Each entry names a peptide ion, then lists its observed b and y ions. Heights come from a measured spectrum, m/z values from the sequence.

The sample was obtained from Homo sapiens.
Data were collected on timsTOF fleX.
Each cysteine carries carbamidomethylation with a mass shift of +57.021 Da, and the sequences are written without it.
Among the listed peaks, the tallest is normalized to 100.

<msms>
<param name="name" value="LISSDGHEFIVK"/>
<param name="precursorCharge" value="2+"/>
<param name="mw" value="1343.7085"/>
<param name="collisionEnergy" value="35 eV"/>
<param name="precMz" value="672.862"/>
<Mz>944.48 1118.55 839.39 1099.54 986.46 1031.52</Mz>
<rel_int>100 65 64 64 61 30</rel_int>
<ion>"y8" "y10" "b8" "b10" "b9" "y9"</ion>
</msms>

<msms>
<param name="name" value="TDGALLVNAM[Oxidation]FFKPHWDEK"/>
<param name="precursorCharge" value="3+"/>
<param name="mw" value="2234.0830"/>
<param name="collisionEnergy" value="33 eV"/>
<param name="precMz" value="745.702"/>
<Mz>1010.01 945.98 784.42 617.31 1067.52 981.50 939.47 889.44 980.47</Mz>
<rel_int>100 91 66 61 60 57 53 33 32</rel_int>
<ion>"y17 2+" "y15 2+" "b8" "y9 2+" "y18 2+" "y16 2+" "y7" "y14 2+" "b17 2+"</ion>
</msms>

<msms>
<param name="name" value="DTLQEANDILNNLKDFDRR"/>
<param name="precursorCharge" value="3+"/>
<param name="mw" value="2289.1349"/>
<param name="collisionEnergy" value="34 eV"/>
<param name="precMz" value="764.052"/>
<Mz>981.00 916.97 1037.54 1000.46 852.44 1058.52 1290.69</Mz>
<rel_int>100 34 27 16 12 5 5</rel_int>
<ion>"y16 2+" "y15 2+" "y17 2+" "b9" "y14 2+" "b18 2+" "y10"</ion>
</msms>

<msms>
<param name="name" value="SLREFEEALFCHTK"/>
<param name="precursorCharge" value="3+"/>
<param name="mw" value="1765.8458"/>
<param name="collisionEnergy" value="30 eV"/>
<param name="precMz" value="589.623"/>
<Mz>962.46 805.40 876.44 1005.48 1075.54 891.42 762.38</Mz>
<rel_int>100 58 57 47 45 44 22</rel_int>
<ion>"b8" "y6" "y7" "y8" "b9" "b7" "b6"</ion>
</msms>

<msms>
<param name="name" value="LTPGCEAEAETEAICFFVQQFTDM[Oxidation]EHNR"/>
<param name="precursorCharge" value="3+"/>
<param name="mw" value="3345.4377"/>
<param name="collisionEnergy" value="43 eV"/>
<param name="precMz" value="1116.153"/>
<Mz>1058.45 1145.01 929.40 817.33 994.44 918.37</Mz>
<rel_int>100 80 77 69 34 29</rel_int>
<ion>"b10" "y18 2+" "b9" "y6" "y15 2+" "y7"</ion>
</msms>

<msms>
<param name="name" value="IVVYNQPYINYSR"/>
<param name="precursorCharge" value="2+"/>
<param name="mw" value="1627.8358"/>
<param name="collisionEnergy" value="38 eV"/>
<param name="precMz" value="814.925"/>
<Mz>815.40 912.46 1040.52 1154.56 1204.64 977.51 425.21 1090.59</Mz>
<rel_int>100 68 47 45 39 32 31 23</rel_int>
<ion>"y6" "y7" "y8" "y9" "b10" "b8" "y3" "b9"</ion>
</msms>

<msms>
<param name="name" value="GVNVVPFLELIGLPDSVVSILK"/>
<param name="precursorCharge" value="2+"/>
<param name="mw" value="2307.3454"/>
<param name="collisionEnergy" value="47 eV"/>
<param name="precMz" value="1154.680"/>
<Mz>957.56 713.40 1068.61 1127.67 955.52 1181.69 1070.65</Mz>
<rel_int>100 75 68 64 47 29 13</rel_int>
<ion>"y9" "b7" "b10" "y11" "b9" "b11" "y10"</ion>
</msms>

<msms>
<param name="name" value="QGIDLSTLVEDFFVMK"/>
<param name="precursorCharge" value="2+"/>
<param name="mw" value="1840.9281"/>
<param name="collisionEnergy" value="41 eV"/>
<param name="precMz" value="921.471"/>
<Mz>1014.50 828.45 927.51 1056.56 915.43 1127.58 1171.58</Mz>
<rel_int>100 69 50 43 36 29 10</rel_int>
<ion>"y8" "b8" "b9" "b10" "y7" "y9" "b11"</ion>
</msms>

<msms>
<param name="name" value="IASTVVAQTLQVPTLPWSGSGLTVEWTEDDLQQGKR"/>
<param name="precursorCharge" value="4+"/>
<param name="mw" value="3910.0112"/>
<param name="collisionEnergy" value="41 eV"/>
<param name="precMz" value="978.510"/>
<Mz>1053.51 1009.99 1112.63 1211.70 1195.07 871.49 981.48 984.57</Mz>
<rel_int>100 58 55 55 38 36 33 32</rel_int>
<ion>"y19 2+" "y18 2+" "b11" "b12" "y21 2+" "b9" "y17 2+" "b10"</ion>
</msms>